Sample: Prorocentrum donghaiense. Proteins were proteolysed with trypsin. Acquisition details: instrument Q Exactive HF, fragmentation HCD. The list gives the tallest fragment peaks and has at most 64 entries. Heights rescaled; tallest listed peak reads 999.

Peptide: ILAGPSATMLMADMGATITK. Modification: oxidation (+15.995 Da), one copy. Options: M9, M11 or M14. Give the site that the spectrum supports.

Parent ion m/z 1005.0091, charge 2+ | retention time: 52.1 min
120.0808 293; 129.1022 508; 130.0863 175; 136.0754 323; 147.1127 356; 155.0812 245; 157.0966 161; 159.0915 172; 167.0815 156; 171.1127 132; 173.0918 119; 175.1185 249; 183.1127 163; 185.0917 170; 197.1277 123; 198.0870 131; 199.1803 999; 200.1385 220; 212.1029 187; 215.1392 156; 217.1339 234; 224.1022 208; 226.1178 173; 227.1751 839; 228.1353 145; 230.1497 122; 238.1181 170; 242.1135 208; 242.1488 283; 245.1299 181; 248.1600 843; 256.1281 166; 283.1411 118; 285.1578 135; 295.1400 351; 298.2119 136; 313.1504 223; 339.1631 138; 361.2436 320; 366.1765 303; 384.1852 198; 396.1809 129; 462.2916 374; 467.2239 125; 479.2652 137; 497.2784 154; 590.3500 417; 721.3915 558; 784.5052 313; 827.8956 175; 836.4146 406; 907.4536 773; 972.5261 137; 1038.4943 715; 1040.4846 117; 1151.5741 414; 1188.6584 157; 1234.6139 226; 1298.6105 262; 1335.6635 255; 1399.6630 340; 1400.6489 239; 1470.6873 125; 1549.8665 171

The peptide is ILAGPSATM(ox)LMADMGATITK, with the modification on M9. Localization to M9 is in line with y10 at 1038.4943 and y11 at 1151.5741; localization to M11 is not. Take y7 at 721.3915, y9 at 907.4536 and y10 at 1038.4943: this evidence fits M9 and not M14.

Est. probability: 99%
Ion assignments: y1-H2O = 129.1022; y1-NH3 = 130.0863; y1 = 147.1127; internal GP = 155.0812; internal PS-CO = 157.0966; internal PS-H2O = 167.0815; internal AT = 173.0918; internal PS = 185.0917; internal TI-H2O = 197.1277; a2 = 199.1803; internal TI = 215.1392; internal GPS-H2O = 224.1022; internal AGP = 226.1178; b2 = 227.1751; y2-H2O = 230.1497; internal PSA-H2O = 238.1181; internal GPS = 242.1135; internal LAG = 242.1488; internal LM = 245.1299; y2 = 248.1600; internal PSA = 256.1281; b3 = 298.2119; internal AGPS = 313.1504; y3 = 361.2436; y4 = 462.2916; y6 = 590.3500; y7 = 721.3915; y16++ = 827.8956; y8 = 836.4146; y9 = 907.4536; y10 = 1038.4943; y11 = 1151.5741; y12-CH4SO = 1234.6139; y12 = 1298.6105; y13-CH4SO = 1335.6635; y13 = 1399.6630; y14 = 1470.6873